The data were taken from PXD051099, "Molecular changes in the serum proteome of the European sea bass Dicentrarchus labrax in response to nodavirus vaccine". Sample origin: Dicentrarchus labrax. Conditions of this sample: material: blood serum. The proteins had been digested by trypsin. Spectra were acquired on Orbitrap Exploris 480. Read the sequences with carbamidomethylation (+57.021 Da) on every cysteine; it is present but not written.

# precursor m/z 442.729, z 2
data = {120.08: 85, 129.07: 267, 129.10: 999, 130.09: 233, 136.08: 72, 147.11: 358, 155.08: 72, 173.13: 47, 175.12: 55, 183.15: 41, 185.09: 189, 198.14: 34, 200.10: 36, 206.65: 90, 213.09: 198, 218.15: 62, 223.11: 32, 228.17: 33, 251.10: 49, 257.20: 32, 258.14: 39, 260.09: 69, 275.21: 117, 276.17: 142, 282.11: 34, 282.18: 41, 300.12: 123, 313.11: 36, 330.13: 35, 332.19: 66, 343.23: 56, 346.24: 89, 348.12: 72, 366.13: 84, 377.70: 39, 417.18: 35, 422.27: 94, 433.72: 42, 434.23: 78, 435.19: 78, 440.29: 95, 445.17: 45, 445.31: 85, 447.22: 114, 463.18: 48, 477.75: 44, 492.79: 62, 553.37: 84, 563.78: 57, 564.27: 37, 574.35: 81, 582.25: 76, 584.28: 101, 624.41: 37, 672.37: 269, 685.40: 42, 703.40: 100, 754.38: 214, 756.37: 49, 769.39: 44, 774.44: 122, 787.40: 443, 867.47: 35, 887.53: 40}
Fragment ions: 147.11: y1 | 275.21: y2 | 422.27: y3 | 672.37: y5 | 787.40: y6 | 213.09: b2 | 300.12: b3 | 463.18: b4 | 129.10: y1-18 | 130.09: y1-17 | 257.20: y2-18 | 769.39: y6-18 | 282.11: b3-18 | 445.17: b4-18 | 185.09: a2 | 435.19: a4 | 433.72: parent-18^2 | 348.12: internal DSY-18 | 366.13: internal DSY | 120.08: F immonium | 136.08: Y immonium
Top candidate: PDSYFKK
ID confidence: 0.99
Modified residues: none; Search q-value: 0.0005; Precursor neutral mass: 883.443 Da; Order taken from the database: none